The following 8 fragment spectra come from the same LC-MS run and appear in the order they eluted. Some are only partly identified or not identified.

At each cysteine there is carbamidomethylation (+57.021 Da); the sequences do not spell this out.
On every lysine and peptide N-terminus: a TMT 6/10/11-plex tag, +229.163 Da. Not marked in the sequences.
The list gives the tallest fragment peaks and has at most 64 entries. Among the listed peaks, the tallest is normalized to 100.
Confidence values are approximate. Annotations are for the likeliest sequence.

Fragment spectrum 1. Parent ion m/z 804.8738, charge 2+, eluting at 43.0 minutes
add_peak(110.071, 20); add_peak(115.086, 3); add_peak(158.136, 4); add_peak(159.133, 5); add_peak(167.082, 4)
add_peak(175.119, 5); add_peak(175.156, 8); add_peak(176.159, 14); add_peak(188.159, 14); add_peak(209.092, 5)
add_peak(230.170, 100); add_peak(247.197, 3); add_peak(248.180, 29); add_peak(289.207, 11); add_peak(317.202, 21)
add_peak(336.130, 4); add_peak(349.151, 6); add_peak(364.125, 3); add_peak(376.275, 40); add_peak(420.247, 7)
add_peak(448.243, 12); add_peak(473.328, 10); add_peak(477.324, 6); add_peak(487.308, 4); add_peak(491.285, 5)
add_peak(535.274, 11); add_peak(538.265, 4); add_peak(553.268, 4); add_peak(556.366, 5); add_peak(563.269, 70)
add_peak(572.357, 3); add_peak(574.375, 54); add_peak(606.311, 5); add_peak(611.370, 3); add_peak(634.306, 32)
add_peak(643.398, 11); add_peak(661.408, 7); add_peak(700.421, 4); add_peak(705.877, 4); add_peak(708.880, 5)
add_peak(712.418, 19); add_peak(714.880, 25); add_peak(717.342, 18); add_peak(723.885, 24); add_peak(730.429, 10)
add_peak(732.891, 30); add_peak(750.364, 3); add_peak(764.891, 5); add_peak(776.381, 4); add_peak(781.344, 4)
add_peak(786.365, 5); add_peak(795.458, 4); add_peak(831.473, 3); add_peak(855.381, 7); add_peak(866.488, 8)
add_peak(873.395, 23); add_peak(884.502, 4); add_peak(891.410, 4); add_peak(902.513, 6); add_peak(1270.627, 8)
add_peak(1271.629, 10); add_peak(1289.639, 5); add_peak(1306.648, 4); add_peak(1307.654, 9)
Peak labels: 376.275 is y1 +K, 477.324 is y2 +T, 574.375 is y3 +P, 661.408 is y4 +S, 317.202 is b1 +S, 448.243 is b2 +M, 563.269 is b3 +D, 634.306 is b4 +A, 781.344 is b5 +M(+15.99), 556.366 is y3-18, 643.398 is y4-18, 730.429 is y5-98, 717.342 is b5-64, 289.207 is a1, 420.247 is a2, 535.274 is a3, 606.311 is a4, 230.170 is tag ion
Match: SMDAM(+15.99)S(+79.97)SPTK
Match confidence: 65%
Lower-ranked matches: SMDAM(+15.99)SS(+79.97)PTK - 35%
Too few site-determining ions to place the modification firmly.
Precursor neutral mass: 1607.733 Da

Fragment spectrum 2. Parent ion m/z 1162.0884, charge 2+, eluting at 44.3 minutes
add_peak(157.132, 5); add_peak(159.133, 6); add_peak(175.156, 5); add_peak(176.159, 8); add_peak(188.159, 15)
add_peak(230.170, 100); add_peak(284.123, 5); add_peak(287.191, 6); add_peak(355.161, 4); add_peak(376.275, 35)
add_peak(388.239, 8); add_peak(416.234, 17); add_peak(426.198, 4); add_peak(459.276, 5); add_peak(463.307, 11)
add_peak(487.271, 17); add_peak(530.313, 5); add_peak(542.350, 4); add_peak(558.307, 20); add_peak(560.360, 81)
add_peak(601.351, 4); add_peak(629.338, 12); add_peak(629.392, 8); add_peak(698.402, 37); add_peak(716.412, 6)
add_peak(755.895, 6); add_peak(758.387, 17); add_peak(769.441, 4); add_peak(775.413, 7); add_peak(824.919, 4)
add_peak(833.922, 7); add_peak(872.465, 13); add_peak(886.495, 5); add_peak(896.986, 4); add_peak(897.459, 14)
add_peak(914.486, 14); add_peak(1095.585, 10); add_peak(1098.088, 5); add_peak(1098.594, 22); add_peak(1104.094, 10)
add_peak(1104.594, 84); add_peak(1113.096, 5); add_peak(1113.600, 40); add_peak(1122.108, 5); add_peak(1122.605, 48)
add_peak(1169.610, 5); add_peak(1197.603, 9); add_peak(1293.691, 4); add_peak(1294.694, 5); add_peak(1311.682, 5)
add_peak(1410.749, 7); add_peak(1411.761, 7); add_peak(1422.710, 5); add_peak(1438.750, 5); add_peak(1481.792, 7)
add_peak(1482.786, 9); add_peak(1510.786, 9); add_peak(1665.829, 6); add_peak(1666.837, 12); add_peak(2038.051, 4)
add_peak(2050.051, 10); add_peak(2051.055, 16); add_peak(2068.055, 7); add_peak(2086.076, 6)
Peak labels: 376.275 is y1 +K, 463.307 is y2 +S, 560.360 is y3 +P, 287.191 is b1 +G, 416.234 is b2 +E, 487.271 is b3 +A, 558.307 is b4 +A, 629.338 is b5 +A, 758.387 is b6 +E, 914.486 is b7 +R, 1197.603 is b10 +PGE, 1438.750 is b13 +AAV, 542.350 is y3-18, 716.412 is y5-98, 897.459 is b7-17, 1665.829 is b16-98, 388.239 is a2, 459.276 is a3, 530.313 is a4, 601.351 is a5, 886.495 is a7, 1169.610 is a10, 1410.749 is a13, 1113.096 is precursor-98^2+, 284.123 is internal PGE, 355.161 is internal PGEA, 426.198 is internal PGEAA, 230.170 is tag ion, 1411.761 is a13 iso1
Match: GEAAAERPGEAAVASS(+79.97)PSK
Match confidence: 90%
Lower-ranked matches: GEAAAERPGEAAVAS(+79.97)SPSK - 5%
Too few site-determining ions to place the modification firmly.
Precursor mass error: -0.0 ppm
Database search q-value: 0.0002
Precursor neutral mass: 2322.162 Da

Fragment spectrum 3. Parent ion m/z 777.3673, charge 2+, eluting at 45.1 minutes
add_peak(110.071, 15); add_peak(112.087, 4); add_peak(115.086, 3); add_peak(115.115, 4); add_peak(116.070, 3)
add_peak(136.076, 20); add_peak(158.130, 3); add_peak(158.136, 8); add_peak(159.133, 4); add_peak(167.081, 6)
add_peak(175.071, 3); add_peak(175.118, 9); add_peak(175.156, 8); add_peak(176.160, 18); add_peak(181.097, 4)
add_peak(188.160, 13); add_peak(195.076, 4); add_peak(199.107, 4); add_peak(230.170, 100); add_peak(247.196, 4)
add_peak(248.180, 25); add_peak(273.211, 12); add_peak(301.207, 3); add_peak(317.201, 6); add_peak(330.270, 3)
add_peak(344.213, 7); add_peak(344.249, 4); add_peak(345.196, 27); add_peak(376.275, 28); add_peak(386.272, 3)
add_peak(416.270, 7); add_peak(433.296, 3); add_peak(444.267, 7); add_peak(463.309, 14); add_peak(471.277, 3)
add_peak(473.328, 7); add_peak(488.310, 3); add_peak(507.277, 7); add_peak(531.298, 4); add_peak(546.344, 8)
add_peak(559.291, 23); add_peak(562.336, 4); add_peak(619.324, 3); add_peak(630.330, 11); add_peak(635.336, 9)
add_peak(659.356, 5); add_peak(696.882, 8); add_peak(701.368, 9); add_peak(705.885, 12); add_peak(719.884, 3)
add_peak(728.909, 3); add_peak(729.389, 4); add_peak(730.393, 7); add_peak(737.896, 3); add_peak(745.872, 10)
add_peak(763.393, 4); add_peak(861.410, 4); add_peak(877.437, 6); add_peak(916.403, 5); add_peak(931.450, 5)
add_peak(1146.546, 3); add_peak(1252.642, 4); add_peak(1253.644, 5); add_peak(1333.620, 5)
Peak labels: 376.275 is y1 +K, 463.309 is y2 +S, 345.196 is b1 +D, 444.267 is b2 +V, 559.291 is b3 +D, 630.330 is b4 +A, 701.368 is b5 +A, 546.344 is y3-64, 931.450 is y6-64, 317.201 is a1, 416.270 is a2, 531.298 is a3, 136.076 is Y immonium, 230.170 is tag ion
Match: DVDAAY(+79.97)M(+15.99)SK
Match confidence: 98%
Precursor mass error: -3.2 ppm
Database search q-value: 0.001
Precursor neutral mass: 1552.720 Da

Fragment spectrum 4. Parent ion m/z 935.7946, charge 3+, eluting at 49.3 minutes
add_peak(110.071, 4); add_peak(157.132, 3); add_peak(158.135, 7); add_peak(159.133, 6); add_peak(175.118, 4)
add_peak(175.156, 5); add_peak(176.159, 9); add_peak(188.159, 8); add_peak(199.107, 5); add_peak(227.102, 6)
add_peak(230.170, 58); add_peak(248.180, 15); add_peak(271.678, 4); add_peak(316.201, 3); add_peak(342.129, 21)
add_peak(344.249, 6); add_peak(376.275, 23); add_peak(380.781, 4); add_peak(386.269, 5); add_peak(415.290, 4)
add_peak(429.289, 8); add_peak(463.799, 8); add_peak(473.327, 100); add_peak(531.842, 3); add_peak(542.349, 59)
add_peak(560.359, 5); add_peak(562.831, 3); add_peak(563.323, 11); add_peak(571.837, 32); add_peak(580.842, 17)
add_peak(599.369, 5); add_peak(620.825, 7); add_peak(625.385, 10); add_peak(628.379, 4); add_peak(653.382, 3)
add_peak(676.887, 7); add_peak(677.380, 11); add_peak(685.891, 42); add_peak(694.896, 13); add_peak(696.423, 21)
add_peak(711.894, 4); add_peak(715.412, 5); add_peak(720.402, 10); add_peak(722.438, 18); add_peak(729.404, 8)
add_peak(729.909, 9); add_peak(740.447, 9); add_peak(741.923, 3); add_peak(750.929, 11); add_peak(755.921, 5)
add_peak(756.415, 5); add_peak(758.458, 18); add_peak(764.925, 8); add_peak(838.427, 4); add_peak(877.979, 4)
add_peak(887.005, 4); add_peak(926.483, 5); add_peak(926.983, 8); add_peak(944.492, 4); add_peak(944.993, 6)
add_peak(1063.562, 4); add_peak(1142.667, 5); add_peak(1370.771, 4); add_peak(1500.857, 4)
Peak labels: 376.275 is y1 +K, 473.327 is y2 +P, 838.427 is y5 +PTS(+79.97), 386.269 is b1 +R, 429.289 is b3^2+ +KN, 620.825 is b6^2+ +S(+79.97)TD, 542.349 is y3-98, 271.678 is y3-98^2+, 740.447 is y5-98, 463.799 is b4-98^2+, 1142.667 is b6-98, 571.837 is b6-98^2+, 628.379 is b7-98^2+, 1370.771 is b8-98, 685.891 is b8-98^2+, 729.404 is b9-98^2+, 764.925 is b10-98^2+, 877.979 is b12-98^2+, 199.107 is internal PT, 227.102 is internal PE, 342.129 is internal PED, 230.170 is tag ion, 729.909 is b9-98^2+ iso1
Match: RKNS(+79.97)TDLDSAPEDPTS(+79.97)PK
Match confidence: 80%
Lower-ranked matches: RKNS(+79.97)TDLDSAPEDPT(+79.97)SPK - 15%
Too few site-determining ions to place the modification firmly.
Precursor neutral mass: 2804.362 Da

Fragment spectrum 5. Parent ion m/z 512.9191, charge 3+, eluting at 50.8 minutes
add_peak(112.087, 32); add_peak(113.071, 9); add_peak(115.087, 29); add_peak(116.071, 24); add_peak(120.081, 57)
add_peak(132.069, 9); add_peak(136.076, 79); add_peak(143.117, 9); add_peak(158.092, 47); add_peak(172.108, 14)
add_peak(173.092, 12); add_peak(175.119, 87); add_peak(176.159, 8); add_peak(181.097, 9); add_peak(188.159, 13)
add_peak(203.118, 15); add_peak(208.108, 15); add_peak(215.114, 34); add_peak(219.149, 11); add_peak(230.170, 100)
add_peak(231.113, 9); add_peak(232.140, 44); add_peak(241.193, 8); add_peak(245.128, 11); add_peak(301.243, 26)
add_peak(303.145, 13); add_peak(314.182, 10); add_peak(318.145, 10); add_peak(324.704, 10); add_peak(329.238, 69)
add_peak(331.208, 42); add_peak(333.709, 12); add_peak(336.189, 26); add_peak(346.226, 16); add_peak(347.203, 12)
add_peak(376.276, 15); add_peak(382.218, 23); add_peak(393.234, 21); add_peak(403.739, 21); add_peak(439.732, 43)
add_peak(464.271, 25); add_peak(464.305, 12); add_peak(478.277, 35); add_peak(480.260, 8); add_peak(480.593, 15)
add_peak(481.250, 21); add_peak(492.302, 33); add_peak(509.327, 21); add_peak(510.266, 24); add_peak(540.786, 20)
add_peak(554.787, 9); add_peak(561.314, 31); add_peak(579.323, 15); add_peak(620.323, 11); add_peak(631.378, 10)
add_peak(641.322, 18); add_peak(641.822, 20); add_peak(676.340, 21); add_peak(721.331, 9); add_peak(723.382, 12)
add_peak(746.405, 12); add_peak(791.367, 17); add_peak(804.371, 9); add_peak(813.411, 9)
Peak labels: 175.119 is y1 +R, 232.140 is y2 +G, 331.208 is y3 +V, 478.277 is y4 +F, 329.238 is b1 +V, 492.302 is b2 +Y, 324.704 is b3^2+ +R, 382.218 is b4^2+ +D, 439.732 is b5^2+ +D, 158.092 is y1-17, 215.114 is y2-17, 314.182 is y3-17, 561.314 is y5-98, 676.340 is y6-98, 791.367 is y7-98, 631.378 is b3-17, 746.405 is b4-17, 481.250 is b6-98^2+, 554.787 is b7-98^2+, 301.243 is a1, 464.305 is a2, 480.260 is precursor-98^3+, 112.087 is R-17 immonium, 120.081 is F immonium, 136.076 is Y immonium, 230.170 is tag ion
Match: VYRDDT(+79.97)FVGR
Match confidence: 99%
Precursor mass error: +1.2 ppm
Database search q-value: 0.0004
Precursor neutral mass: 1535.735 Da

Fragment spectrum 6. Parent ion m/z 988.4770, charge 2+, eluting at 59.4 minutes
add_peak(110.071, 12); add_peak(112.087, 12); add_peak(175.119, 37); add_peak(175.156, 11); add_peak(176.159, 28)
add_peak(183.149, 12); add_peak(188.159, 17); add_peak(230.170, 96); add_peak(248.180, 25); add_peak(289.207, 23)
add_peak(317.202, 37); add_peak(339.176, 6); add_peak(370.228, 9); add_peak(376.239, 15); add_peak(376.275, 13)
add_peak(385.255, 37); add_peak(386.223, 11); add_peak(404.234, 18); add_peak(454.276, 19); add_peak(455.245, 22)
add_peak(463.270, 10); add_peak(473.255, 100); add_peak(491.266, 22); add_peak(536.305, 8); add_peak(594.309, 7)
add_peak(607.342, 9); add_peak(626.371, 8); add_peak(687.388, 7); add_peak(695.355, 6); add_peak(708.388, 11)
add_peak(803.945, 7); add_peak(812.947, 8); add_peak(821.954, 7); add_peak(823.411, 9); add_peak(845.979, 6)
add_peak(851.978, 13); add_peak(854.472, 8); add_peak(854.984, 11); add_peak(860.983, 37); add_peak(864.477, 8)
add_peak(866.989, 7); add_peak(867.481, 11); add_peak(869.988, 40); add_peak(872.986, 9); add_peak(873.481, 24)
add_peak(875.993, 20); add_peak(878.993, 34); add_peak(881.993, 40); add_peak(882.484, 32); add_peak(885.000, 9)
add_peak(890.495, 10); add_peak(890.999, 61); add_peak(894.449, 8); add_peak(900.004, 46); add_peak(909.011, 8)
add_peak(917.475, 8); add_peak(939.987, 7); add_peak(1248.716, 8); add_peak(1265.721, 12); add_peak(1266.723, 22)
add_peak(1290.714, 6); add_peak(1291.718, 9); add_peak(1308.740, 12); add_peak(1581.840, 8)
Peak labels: 175.119 is y1 +R, 385.255 is y3 +PI, 317.202 is b1 +S, 404.234 is b2 +S, 491.266 is b3 +S, 687.388 is b5 +PV, 917.475 is b7 +TE, 454.276 is y4-98, 386.223 is b2-18, 473.255 is b3-18, 289.207 is a1, 376.239 is a2, 463.270 is a3, 112.087 is R-17 immonium, 230.170 is tag ion
Match: SSSPVTELAS(+79.97)RS(+79.97)PIR
Match confidence: 85%
Lower-ranked matches: SSSPVT(+79.97)ELASRS(+79.97)PIR - 15%
Too few site-determining ions to place the modification firmly.
Precursor mass error: +0.7 ppm
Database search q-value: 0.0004
Precursor neutral mass: 1974.939 Da

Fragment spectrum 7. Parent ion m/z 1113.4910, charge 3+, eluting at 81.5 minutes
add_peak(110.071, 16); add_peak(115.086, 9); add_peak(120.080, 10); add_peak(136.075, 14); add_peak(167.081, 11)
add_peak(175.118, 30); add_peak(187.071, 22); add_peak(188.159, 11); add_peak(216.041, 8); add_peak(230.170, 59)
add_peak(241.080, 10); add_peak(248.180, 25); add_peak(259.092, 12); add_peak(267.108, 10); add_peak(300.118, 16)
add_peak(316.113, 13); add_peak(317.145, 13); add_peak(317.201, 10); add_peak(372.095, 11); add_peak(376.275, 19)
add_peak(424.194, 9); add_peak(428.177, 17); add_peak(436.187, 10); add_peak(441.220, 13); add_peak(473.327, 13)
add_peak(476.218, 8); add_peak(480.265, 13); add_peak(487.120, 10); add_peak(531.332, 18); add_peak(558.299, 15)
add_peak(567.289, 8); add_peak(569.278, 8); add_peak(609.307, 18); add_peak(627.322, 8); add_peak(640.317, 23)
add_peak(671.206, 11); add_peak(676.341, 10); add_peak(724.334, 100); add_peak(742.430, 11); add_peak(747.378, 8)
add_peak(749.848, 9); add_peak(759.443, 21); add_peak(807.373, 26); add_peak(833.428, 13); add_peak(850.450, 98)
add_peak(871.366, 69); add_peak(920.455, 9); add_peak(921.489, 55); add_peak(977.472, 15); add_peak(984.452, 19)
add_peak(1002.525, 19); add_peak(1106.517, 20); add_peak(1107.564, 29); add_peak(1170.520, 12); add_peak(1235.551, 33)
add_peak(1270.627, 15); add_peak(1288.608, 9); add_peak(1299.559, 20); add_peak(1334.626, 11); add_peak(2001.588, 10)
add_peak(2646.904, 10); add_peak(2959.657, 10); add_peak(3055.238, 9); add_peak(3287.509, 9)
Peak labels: 175.118 is y1 +R, 441.220 is y3 +HE, 569.278 is y4 +Q, 640.317 is y5 +A, 850.450 is y7 +PL, 921.489 is y8 +A, 1107.564 is y9 +W, 1270.627 is y10 +Y, 317.201 is b1 +S, 480.265 is b2 +Y, 609.307 is b3 +E, 724.334 is b4 +D, 871.366 is b5 +M(+15.99), 984.452 is b6 +I, 1170.520 is b8 +GE, 1299.559 is b9 +E, 424.194 is y3-17, 833.428 is y7-17, 807.373 is b5-64, 920.455 is b6-64, 977.472 is b7-64, 1106.517 is b8-64, 1334.626 is b10-64, 187.071 is internal GE, 241.080 is internal EE-18, 259.092 is internal EE, 267.108 is internal HE, 316.113 is internal GEE, 671.206 is internal PS(+79.97)DQY, 676.341 is internal PLAQHE, 110.071 is H immonium, 136.075 is Y immonium, 230.170 is tag ion
Match: SYEDM(+15.99)IGEEVPS(+79.97)DQYYWAPLAQHER
Match confidence: 80%
Lower-ranked matches: SYEDM(+15.99)IGEEVPSDQY(+79.97)YWAPLAQHER - 20%
Too few site-determining ions to place the modification firmly.
Precursor neutral mass: 3337.451 Da

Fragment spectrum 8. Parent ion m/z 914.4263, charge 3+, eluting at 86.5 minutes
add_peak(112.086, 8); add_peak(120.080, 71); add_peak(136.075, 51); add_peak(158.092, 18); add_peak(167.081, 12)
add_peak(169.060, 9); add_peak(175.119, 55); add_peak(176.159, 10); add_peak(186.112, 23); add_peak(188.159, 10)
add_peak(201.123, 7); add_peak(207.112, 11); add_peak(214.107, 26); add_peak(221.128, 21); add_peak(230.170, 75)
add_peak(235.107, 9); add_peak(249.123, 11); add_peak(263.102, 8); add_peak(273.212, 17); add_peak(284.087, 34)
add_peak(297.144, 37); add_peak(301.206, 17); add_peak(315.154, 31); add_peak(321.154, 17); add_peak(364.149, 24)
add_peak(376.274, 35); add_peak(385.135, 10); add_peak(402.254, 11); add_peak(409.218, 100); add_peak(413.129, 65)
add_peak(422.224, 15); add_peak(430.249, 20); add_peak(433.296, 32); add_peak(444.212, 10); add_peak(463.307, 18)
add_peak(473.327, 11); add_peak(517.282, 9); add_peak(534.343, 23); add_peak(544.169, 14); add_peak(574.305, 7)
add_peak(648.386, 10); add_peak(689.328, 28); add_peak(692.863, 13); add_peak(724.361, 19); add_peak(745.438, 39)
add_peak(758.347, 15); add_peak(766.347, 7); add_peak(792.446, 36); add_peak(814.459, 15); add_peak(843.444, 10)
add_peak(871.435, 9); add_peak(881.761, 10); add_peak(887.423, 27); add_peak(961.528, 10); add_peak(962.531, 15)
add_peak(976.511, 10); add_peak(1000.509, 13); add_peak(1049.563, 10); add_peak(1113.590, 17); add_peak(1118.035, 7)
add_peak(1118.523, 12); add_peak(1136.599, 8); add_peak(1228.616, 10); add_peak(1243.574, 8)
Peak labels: 175.119 is y1 +R, 409.218 is y3 +AY, 724.361 is y6 +SID, 887.423 is y7 +Y, 444.212 is y7^2+, 1000.509 is y8 +L, 1113.590 is y9 +L, 1228.616 is y10 +D, 692.863 is y11^2+ +R, 301.206 is b1 +A, 430.249 is b2 +E, 517.282 is b3 +S, 574.305 is b4 +G, 689.328 is b5 +D, 158.092 is y1-17, 321.154 is y2-17, 758.347 is b6-98, 871.435 is b7-98, 1118.035 is b19-98^2+, 273.212 is a1, 402.254 is a2, 881.761 is precursor-98^3+, 112.086 is R-17 immonium, 136.075 is Y immonium, 230.170 is tag ion
Match: AESGDS(+79.97)LGSEDRDLLYSIDAYR
Match confidence: 85%
Lower-ranked matches: AESGDSLGS(+79.97)EDRDLLYSIDAYR - 10%
Too few site-determining ions to place the modification firmly.
Precursor mass error: +5.1 ppm
Precursor neutral mass: 2740.257 Da

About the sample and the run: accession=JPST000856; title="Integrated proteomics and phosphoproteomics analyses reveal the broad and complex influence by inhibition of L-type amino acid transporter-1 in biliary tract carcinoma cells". The sample was taken from Homo sapiens. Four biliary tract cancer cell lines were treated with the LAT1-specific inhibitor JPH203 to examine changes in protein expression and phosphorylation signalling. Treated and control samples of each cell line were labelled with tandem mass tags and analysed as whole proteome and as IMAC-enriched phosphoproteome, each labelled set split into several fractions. The sample: strain: KKU-213; material: biliary tract cancer cells; extract: IMAC phosphopeptide enrichment. Peptides were produced with trypsin as the protease. Spectra were acquired on Q Exactive.